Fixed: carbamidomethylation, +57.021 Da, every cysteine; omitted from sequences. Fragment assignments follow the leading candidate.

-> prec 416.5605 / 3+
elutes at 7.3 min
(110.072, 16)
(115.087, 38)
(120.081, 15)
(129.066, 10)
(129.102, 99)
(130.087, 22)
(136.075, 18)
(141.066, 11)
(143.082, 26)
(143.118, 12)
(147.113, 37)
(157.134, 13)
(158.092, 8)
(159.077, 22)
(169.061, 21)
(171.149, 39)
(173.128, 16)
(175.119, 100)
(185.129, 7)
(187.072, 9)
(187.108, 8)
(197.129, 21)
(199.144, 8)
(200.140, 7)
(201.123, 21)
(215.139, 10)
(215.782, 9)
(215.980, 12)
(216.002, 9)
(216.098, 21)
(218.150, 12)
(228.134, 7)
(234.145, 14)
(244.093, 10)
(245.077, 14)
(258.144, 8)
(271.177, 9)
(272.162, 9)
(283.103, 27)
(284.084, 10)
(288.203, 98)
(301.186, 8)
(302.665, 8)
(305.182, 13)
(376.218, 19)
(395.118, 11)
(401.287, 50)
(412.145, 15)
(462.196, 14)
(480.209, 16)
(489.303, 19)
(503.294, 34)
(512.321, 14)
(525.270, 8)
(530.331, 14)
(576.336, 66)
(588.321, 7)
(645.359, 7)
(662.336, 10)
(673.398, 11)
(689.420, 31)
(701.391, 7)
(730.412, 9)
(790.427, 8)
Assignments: 129.10 [y1-H2O], 171.15 [a2], 147.11 [y1], 130.09 [y1-NH3], 201.12 [y2-NH3], 218.15 [y2], 662.34 [y6], 790.43 [y7], 199.14 [b2], 301.19 [y3-H2O], 525.27 [y10 2+], 200.14 [y2-H2O]
Candidate: VVGAMKDDLTAK
P(correct): 90%
Modified residues: none; Chemical formula: C53H94N14O18S; Mass error: +0.4 ppm; Explained intensity: 22%; Cleavages seen: 5 of 11; Species: Brachypodium distachyon; Precursor neutral mass: 1246.660 Da
Likely interfering peptide: AAISIAASK [z=2] - 143.08 [b2], 234.15 [y2], 305.18 [y3], 376.22 [y4], 489.30 [y5], 576.34 [y6], 689.42 [y7]

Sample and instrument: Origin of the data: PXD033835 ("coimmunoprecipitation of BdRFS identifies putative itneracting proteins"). The sample under study is from Brachypodium distachyon. The sample: material: leaf; health: healthy; extract: co-immunoprecipitation eluate, in-gel trypsin digest. Protease: trypsin. Instrument: Q Exactive HF (fragmentation by HCD).